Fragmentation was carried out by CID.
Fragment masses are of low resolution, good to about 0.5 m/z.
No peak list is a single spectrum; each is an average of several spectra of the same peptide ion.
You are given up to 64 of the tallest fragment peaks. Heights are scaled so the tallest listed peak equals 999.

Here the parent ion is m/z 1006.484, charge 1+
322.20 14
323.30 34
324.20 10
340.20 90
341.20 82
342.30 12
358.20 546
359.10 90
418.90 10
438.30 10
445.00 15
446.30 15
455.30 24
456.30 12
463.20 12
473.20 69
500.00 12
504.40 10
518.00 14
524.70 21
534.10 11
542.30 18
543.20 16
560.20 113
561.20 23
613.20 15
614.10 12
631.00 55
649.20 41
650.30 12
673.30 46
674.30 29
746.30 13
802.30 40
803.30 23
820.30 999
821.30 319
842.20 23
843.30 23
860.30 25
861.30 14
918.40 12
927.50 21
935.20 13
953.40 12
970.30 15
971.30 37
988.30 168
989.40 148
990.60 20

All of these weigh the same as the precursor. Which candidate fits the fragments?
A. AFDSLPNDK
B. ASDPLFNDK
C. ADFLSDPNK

C, namely ADFLSDPNK.

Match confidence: 99%
Assigned peaks: 340.20 -> y3-H2O+; 358.20 -> y3+; 359.10 -> y3+ isotope; 473.20 -> y4+; 560.20 -> y5+; 561.20 -> y5+ isotope; 649.20 -> b6+; 650.30 -> b6+ isotope; 673.30 -> y6+; 820.30 -> y7+; 821.30 -> y7+ isotope; 860.30 -> b8+; 861.30 -> b8+ isotope; 988.30 -> parent-H2O+